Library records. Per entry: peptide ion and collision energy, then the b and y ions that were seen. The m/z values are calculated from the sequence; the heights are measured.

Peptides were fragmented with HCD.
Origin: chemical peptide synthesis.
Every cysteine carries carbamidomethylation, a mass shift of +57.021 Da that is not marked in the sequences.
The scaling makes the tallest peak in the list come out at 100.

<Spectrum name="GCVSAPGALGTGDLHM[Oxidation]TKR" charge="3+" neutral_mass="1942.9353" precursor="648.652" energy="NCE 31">
<mz_array>175.119 218.059 317.128 404.160 551.297 566.282 622.824 658.343 686.854 688.356 700.308 735.380 770.899 801.440 814.415 863.949 973.488 1074.536 1131.557 1244.642</mz_array>
<intensity_array>11.28 38.96 9.44 2.85 3.27 5.74 4.55 5.85 10.98 5.28 3.90 100.00 19.42 6.32 38.01 12.08 7.15 4.67 15.06 6.17</intensity_array>
<annotation>"y1" "b2" "b3" "b4" "y4" "y10++" "y11++" "y12++" "y13++" "y5" "b8" "y14++" "y15++" "y6" "y16++" "y17++" "y8" "y9" "y10" "y11"</annotation>
</Spectrum>

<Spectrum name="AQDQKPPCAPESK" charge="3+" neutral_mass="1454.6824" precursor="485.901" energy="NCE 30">
<mz_array>147.113 200.103 234.145 315.130 394.684 443.210 460.240 507.258 531.277 571.283 571.287 628.801 691.308 788.361 885.413 1013.508</mz_array>
<intensity_array>11.05 39.79 27.05 5.64 2.95 27.83 24.08 23.24 10.57 11.54 11.54 54.83 5.92 13.82 100.00 6.20</intensity_array>
<annotation>"y1" "b2" "y2" "b3" "y7++" "y8++" "y4" "y9++" "y5" "b5" "y10++" "y11++" "y6" "y7" "y8" "y9"</annotation>
</Spectrum>

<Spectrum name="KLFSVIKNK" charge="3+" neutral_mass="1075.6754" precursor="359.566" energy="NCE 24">
<mz_array>147.113 195.129 195.131 242.186 251.671 261.156 301.205 344.721 344.723 389.251 389.255 418.255 465.792 474.797 476.287 502.335 575.355 601.403 688.435 688.439 816.534 835.504</mz_array>
<intensity_array>6.71 2.20 2.20 8.44 23.35 45.63 4.54 8.58 8.58 63.77 63.77 56.49 10.35 100.00 26.81 64.45 27.12 13.59 49.10 49.10 2.10 7.50</intensity_array>
<annotation>"y1" "y3++" "b3++" "b2" "y4++" "y2" "y5++" "y6++" "b6++" "y3" "b3" "y7++" "b8++" "y8++" "b4" "y4" "b5" "y5" "y6" "b6" "b7" "y7"</annotation>
</Spectrum>

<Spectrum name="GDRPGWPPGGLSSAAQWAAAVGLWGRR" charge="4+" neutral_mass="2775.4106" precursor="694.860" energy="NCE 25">
<mz_array>175.119 329.157 335.159 383.685 422.251 432.212 460.722 483.231 489.233 528.807 533.955 545.775 562.966 589.291 619.667 621.846 632.807 638.675 668.326 669.310 671.026 685.876 703.376 721.394 756.913 766.363 800.429 843.945 900.487 928.998 957.508 977.459 1006.035 1054.561</mz_array>
<intensity_array>1.72 3.68 6.68 32.35 1.67 7.98 3.98 1.58 8.39 2.86 0.96 15.60 1.79 8.14 2.25 7.04 2.74 4.26 6.87 64.45 5.24 12.96 100.00 16.85 12.27 2.13 19.53 37.70 4.01 10.64 13.77 6.43 38.94 2.66</intensity_array>
<annotation>"y1" "b3" "b6++" "b7++" "y7++" "b8++" "b9++" "b5" "b10++" "y10++" "y15+++" "b11++" "y16+++" "b12++" "y18+++" "y11++" "b13++" "y19+++" "b14++" "b6" "y20+++" "y12++" "y21+++" "y13++" "y14++" "b7" "y15++" "y16++" "y17++" "y18++" "y19++" "b10" "y20++" "y21++"</annotation>
</Spectrum>

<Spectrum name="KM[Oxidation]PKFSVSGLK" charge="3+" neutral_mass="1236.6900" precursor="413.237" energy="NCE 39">
<mz_array>147.113 159.113 260.197 276.138 317.218 373.190 404.250 433.261 481.787 501.285 503.319 590.351 737.419 865.514</mz_array>
<intensity_array>100.00 27.93 27.56 16.71 32.17 8.38 82.64 3.29 5.37 6.39 20.00 45.15 40.52 10.52</intensity_array>
<annotation>"y1" "y3++" "y2" "b2" "y3" "b3" "y4" "y8++" "y9++" "b4" "y5" "y6" "y7" "y8"</annotation>
</Spectrum>

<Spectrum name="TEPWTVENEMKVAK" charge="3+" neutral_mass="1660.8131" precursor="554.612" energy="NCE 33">
<mz_array>147.113 218.150 231.098 288.681 317.218 410.223 445.313 474.745 524.279 574.803 576.354 615.277 667.842 705.396 716.369 819.439 948.482 1047.550 1148.598 1334.677</mz_array>
<intensity_array>33.67 34.35 100.00 6.85 23.13 9.77 17.99 7.25 16.76 49.88 23.02 10.78 38.53 10.46 78.47 22.18 37.55 24.63 52.93 7.21</intensity_array>
<annotation>"y1" "y2" "b2" "y5++" "y3" "y7++" "y4" "y8++" "y9++" "y10++" "y5" "b5" "y11++" "y6" "y12++" "y7" "y8" "y9" "y10" "y11"</annotation>
</Spectrum>

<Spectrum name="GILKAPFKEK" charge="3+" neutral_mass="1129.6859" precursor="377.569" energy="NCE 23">
<mz_array>147.113 171.113 202.629 276.155 284.197 290.694 324.689 360.208 404.250 412.292 424.255 428.276 480.797 483.329 492.797 537.340 551.319 580.382 648.372 719.409 727.450 847.504</mz_array>
<intensity_array>2.28 10.68 0.32 2.29 0.98 0.86 3.40 3.03 5.26 0.76 21.64 0.22 100.00 5.88 1.24 0.92 3.81 1.27 18.79 29.10 0.89 1.73</intensity_array>
<annotation>"y1" "b2" "y3++" "y2" "b3" "b6++" "y5++" "y6++" "y3" "b4" "y7++" "b8++" "y8++" "b5" "b9++" "y9++" "y4" "b6" "y5" "y6" "b7" "y7"</annotation>
</Spectrum>

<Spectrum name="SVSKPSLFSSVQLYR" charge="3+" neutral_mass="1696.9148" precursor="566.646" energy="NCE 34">
<mz_array>175.119 187.108 274.140 290.166 338.182 339.700 350.205 383.216 402.235 423.740 426.732 451.266 467.256 499.287 579.325 586.320 624.335 648.851 678.393 699.404 712.898 756.414 765.425 846.472 852.457 933.504 999.526 1020.536 1112.610 1119.604 1199.642 1296.695</mz_array>
<intensity_array>21.57 27.66 2.76 1.89 25.59 3.46 0.63 0.49 1.56 2.19 0.32 37.92 0.20 0.83 100.00 5.46 0.62 7.43 31.13 35.84 1.33 3.37 37.79 8.03 56.05 2.97 12.26 3.84 2.83 0.75 3.50 9.03</intensity_array>
<annotation>"y1" "b2" "b3" "y4++" "y2" "y5++" "b7++" "y6++" "b4" "b8++" "y7++" "y3" "b9++" "b5" "y4" "b6" "b12++" "y11++" "y5" "b7" "y12++" "y13++" "y6" "b8" "y7" "b9" "y8" "b10" "y9" "b11" "y10" "y11"</annotation>
</Spectrum>

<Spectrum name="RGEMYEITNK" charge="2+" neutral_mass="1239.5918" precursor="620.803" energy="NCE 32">
<mz_array>147.113 214.130 261.156 319.142 343.172 362.203 383.663 440.205 474.213 475.287 490.729 547.750 604.330 637.276 766.319 879.403 898.434 980.451 1084.498 1094.494</mz_array>
<intensity_array>26.32 0.77 39.04 1.48 5.72 28.69 5.20 1.19 11.60 10.46 8.19 0.57 1.92 18.99 100.00 44.73 1.19 32.18 1.67 18.93</intensity_array>
<annotation>"y1" "b2" "y2" "b5++" "b3" "y3" "b6++" "b7++" "b4" "y4" "b8++" "b9++" "y5" "b5" "b6" "b7" "y7" "b8" "y9" "b9"</annotation>
</Spectrum>

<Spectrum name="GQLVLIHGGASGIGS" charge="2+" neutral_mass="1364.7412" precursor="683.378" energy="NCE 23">
<mz_array>106.050 163.071 186.087 276.155 299.171 333.177 398.240 420.209 473.777 491.246 511.324 517.293 534.296 545.804 548.267 590.838 602.346 605.289 624.408 630.857 654.867 742.348 761.467 818.488 855.432 875.510 946.547 968.516 1033.579 1067.584 1090.600 1180.668 1203.684 1260.706</mz_array>
<intensity_array>8.15 63.82 95.36 21.35 94.24 19.76 51.07 24.88 1.90 5.65 25.78 4.68 1.85 100.00 1.99 15.22 91.65 9.58 16.32 49.24 0.99 28.30 11.10 2.62 27.25 6.38 25.95 50.49 18.37 37.74 88.04 24.83 41.24 2.33</intensity_array>
<annotation>"y1" "y2" "b2" "y3" "b3" "y4" "b4" "y5" "b10++" "y6" "b5" "b11++" "y12++" "b12++" "y7" "y13++" "b13++" "y8" "b6" "b14++" "y14++" "y9" "b7" "b8" "y10" "b9" "b10" "y11" "b11" "y12" "b12" "y13" "b13" "b14"</annotation>
</Spectrum>

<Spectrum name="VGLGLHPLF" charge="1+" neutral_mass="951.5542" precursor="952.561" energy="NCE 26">
<mz_array>376.223 513.282 577.346 674.398 683.388 787.482 796.472 853.493</mz_array>
<intensity_array>4.80 12.59 100.00 4.93 4.32 16.22 2.76 2.16</intensity_array>
<annotation>"y3" "y4" "b6" "b7" "y6" "b8" "y7" "y8"</annotation>
</Spectrum>

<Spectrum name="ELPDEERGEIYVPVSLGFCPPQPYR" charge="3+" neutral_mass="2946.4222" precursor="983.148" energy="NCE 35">
<mz_array>175.119 243.134 338.182 379.203 435.235 463.714 660.346 666.309 757.399 759.382 917.430 926.421 1064.498 1121.520 1168.548 1234.604 1304.629 1321.636 1331.611 1430.680 1517.757</mz_array>
<intensity_array>43.43 7.82 12.41 19.21 32.79 12.51 27.81 15.77 100.00 10.65 35.30 12.66 25.85 90.67 22.62 15.19 17.36 42.36 32.93 58.64 37.33</intensity_array>
<annotation>"y1" "b2" "y2" "y6++" "y3" "b8++" "y5" "b11++" "y6" "y13++" "y7" "b8" "y8" "y9" "b10" "y10" "y22++" "y11" "b11" "b12" "y13"</annotation>
</Spectrum>